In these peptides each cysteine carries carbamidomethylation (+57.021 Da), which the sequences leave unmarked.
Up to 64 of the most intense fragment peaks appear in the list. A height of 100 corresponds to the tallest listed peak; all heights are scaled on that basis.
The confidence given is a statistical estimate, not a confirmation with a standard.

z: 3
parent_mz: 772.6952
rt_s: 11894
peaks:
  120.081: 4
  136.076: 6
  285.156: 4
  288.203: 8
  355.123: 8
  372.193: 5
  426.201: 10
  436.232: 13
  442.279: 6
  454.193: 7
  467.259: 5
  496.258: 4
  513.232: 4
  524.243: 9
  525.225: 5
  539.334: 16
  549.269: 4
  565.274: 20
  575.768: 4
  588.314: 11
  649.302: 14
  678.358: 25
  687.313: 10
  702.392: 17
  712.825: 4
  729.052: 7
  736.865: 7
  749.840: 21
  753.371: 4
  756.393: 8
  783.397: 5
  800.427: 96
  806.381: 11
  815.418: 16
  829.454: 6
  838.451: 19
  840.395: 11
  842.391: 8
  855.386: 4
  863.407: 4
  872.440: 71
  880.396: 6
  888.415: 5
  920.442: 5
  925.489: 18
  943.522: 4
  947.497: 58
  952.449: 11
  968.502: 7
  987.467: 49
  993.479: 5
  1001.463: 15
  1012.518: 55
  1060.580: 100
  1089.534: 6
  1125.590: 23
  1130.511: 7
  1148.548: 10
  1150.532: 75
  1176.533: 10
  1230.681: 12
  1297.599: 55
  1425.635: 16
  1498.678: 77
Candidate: no peptide assigned

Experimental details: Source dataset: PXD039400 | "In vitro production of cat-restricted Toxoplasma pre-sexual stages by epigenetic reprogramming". Organisms in this study: Homo sapiens and Toxoplasma gondii RH. Conditions of this sample: strain: RH AP2XII-1 mAID / AP2XI-2 mAID; material: infected human foreskin fibroblast cells; genotype: AP2XII-1 and AP2XI-2 conditional double knockdown (auxin-inducible degron); treatment: indole-3-acetic acid (AP2 depletion); time: 48 h; medium: DMEM with 10% fetal bovine serum. Digestion was done with trypsin. The spectra were recorded on Q Exactive HF.